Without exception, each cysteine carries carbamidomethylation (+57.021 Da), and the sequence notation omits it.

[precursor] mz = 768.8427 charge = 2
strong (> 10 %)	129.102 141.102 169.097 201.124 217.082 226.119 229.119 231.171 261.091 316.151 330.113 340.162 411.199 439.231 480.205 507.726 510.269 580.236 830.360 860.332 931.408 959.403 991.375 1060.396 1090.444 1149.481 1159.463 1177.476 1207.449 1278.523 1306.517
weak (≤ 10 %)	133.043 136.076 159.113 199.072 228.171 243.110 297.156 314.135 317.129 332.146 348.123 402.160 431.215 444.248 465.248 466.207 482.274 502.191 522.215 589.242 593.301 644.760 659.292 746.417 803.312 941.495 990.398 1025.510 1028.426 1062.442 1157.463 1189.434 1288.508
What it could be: {"VGCGERGNEMSEVL": "very strong"}
PTMs: only the fixed ones
Elemental formula: C60H101N19O24S2
Monoisotopic mass: 1535.6708 Da
Precursor error: +0.0 ppm
Species: Caenorhabditis elegans
Order taken from the database: V1-C3, G4-R6, G7-N8, V13-L14
Matched peaks:
129.102  a2
133.043  imm(C(cam))
199.072  int SE-H2O
201.124  int EV-CO
217.082  int SE
229.119  int EV
231.171  y2
261.091  int EM
316.151  int SEV
317.129  b3
330.113  int EMS-H2O
348.123  int EMS
480.205  b9^2
580.236  b11-H2O^2
589.242  b11^2
644.760  b12-H2O^2
659.292  b6
830.360  b8
931.408  a9
959.403  b9
1062.442  a10
1090.444  b10
1149.481  a11
1159.463  b11-H2O
1177.476  b11
1278.523  a12
1288.508  b12-H2O
1306.517  b12

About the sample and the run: The analysed material came from Caenorhabditis elegans. The sample: strain: syp-4::ha(ie29); gfp::cosa-1(meIs8); genotype: HA-tagged SYP-4, GFP-tagged COSA-1; material: meiotic nuclei from germline; time: young adult (48 hours after L1); medium: peptone-enriched nematode growth medium with E. coli OP50; treatment: bait: anti-HA antibody (SYP-4::HA); extract: anti-HA immunoprecipitation, in-gel digestion. The enzyme used for digestion was chymotrypsin.